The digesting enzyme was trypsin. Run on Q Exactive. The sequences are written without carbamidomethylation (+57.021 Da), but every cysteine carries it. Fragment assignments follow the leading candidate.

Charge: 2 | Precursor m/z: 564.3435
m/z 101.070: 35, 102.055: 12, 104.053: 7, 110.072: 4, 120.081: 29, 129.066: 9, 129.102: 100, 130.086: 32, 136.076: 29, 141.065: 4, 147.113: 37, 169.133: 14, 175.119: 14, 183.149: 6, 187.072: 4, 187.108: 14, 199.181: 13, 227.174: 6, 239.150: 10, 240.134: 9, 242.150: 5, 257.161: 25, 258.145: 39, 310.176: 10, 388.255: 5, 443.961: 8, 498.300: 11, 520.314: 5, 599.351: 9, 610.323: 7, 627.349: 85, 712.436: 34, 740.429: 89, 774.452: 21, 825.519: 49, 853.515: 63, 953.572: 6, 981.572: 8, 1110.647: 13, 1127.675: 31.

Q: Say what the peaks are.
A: 147.11 -> y1+ +K, 388.26 -> y3+ +LQ, 498.30 -> b4+, 627.35 -> b5+ +E, 740.43 -> b6+ +L, 853.52 -> b7+ +L, 981.57 -> b8+ +Q, 129.10 -> y1-H2O+, 130.09 -> y1-NH3+, 257.16 -> y2-H2O+, 258.15 -> y2-NH3+, 953.57 -> y8-H2O+, 239.15 -> b2-NH3+, 610.32 -> b5-NH3+, 599.35 -> a5+, 712.44 -> a6+, 825.52 -> a7+, 1127.68 -> parent+, 199.18 -> int(LL-CO), 227.17 -> int(LL), 242.15 -> int(LQ), 101.07 -> Imm-Q, 102.06 -> Imm-E

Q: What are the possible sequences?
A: RVLEELLQK
How sure: 0.98
Next best: none

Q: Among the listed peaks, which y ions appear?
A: y1 and y3.

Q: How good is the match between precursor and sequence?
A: The m/z calculates to 564.3428, so the error is +1.3 ppm.

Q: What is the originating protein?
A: Tetratricopeptide repeat protein (Modular protein) (TPHV1_40136, A0A0B7GVW0, Treponema phagedenis), residues 975 to 983 (not unique: other genes encoding it, 1).

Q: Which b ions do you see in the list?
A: b4, b5, b6, b7 and b8.